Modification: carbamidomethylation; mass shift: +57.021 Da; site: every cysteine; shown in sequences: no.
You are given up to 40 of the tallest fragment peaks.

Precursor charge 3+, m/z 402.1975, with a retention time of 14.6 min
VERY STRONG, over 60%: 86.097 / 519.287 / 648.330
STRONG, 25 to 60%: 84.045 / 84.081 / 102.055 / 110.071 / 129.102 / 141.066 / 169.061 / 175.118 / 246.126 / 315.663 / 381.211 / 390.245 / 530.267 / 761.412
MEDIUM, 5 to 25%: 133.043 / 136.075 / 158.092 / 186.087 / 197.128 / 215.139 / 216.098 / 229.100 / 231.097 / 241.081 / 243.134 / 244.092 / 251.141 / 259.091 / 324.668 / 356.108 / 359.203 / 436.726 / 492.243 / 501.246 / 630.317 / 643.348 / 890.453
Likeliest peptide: ANEELEESKR - 0.99
Modified residues: none
Calculated mass: 1203.5731 Da
Precursor mass error: -2.1 ppm
Backbone bonds with an ion: 7 of 9
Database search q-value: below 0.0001
Measured neutral mass: 1203.571 Da
Ion assignments:
- 84.045: imm E-H2O
- 84.081: imm K-NH3
- 86.097: imm L/I
- 102.055: imm E
- 158.092: a2
- 169.061: b2-NH3
- 175.118: y1
- 186.087: b2
- 215.139: internal EL-CO
- 216.098: internal NE-CO
- 231.097: internal EE-CO
- 241.081: internal EE-H2O
- 243.134: internal EL
- 244.092: internal NE
- 251.141: y4-H2O^2
- 259.091: internal EE
- 315.663: y5-H2O^2
- 324.668: y5^2
- 381.211: y6^2
- 390.245: y3
- 436.726: y7-H2O^2
- 501.246: y8-H2O^2
- 519.287: y4
- 630.317: y5-H2O
- 648.330: y5
- 761.412: y6
- 890.453: y7

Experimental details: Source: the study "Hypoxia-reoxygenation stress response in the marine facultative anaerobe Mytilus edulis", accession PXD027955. Sample from Mytilus edulis. Digestion: trypsin. The mass spectrometer used for acquisition was Q Exactive.